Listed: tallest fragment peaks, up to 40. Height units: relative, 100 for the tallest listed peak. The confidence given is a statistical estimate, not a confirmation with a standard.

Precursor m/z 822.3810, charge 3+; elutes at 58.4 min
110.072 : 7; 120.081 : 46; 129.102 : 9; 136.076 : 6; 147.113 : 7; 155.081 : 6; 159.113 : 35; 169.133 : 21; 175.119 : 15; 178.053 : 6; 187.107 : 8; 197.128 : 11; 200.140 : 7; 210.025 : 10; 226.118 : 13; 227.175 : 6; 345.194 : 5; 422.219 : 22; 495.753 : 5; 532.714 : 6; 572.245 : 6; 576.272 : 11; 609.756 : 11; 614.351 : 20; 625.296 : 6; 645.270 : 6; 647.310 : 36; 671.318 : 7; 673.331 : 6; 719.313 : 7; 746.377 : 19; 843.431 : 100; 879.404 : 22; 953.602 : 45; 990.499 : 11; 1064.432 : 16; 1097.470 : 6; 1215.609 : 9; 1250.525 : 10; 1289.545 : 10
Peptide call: SVPSSYHFTEDPGAFPVATNGER (confidence 90%)
Elemental formula: C109H157N29O37; Theoretical neutral mass: 2464.1295 Da; Precursor mass error: -3.4 ppm; Matched intensity: 66%; Bonds covered: 8 of 22; Protein's organism: Homo sapiens; Neutral mass: 2464.121 Da; Residues whose order the peaks leave open: S1-V2, P3-D11, P12-A14, T19-E22
Explained peaks: y1 at 175.12 | y5 at 576.27 | y6 at 647.31 | y7 at 746.38 | y8 at 843.43 | y8^2 at 422.22 | y9 at 990.50 | y9^2 at 495.75 | y12 at 1215.61 | b2 at 187.11 | b11 at 1250.53 | a2 at 159.11 | internal PG at 155.08 | internal VP-CO at 169.13 | internal VP at 197.13 | internal PGA at 226.12 | internal PSSYH at 572.25 | internal PSSYHF at 719.31 | H immonium at 110.07 | F immonium at 120.08 | Y immonium at 136.08

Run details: The sample derives from Homo sapiens. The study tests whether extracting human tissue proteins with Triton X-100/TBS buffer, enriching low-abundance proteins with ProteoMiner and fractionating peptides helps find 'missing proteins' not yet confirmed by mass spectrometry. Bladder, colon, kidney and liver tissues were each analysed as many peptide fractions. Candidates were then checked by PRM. Experimental condition: material: colon tissue; method: LC-MS/MS, Q Exactive HF. Dissociation method: HCD.